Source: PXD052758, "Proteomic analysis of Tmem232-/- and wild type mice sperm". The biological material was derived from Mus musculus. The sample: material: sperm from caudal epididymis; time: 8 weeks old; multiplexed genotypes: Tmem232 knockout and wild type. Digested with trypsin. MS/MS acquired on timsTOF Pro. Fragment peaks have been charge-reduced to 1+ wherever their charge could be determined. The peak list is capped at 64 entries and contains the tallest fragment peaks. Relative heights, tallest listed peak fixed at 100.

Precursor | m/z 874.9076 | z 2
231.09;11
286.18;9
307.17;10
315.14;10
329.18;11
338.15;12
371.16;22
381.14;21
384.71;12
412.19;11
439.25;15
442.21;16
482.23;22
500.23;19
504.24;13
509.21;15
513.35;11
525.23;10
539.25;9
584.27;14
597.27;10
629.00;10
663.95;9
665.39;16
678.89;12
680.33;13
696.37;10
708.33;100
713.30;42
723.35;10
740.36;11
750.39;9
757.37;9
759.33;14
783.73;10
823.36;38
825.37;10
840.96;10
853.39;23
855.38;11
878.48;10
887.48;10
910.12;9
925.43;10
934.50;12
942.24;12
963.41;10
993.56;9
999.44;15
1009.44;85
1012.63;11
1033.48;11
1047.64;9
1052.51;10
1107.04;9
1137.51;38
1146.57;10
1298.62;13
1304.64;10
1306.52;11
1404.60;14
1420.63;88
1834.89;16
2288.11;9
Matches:
  TINPWQWDPEYSGR	90%
Mods: none
Chemical formula: C80H109N21O24
Theoretical neutral mass: 1747.7954 Da
Intensity explained: 45%
Backbone bonds with an ion: 6 of 13
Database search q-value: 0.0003
Protein match: Spermidine/spermine N(1)-acetyltransferase-like protein 1 (Satl1, Q9D5N8)
Protein positions: 125-138
Protein's organism: Mus musculus
Precursor neutral mass: 1747.801 Da
Residues whose order the peaks leave open: T1-N3, P4-W5, P9-E10, Y11-R14
Identified fragments: 315.14 (internal WQ), 329.18 (b3), 412.19 (y7²⁺), 482.23 (y4), 708.33 (y6), 713.30 (internal PWQWD), 723.35 (b6-NH3), 740.36 (b6), 759.33 (y12-NH3²⁺), 823.36 (y7), 1009.44 (y8), 1137.51 (y9), 1306.52 (y10-NH3), 1420.63 (y11)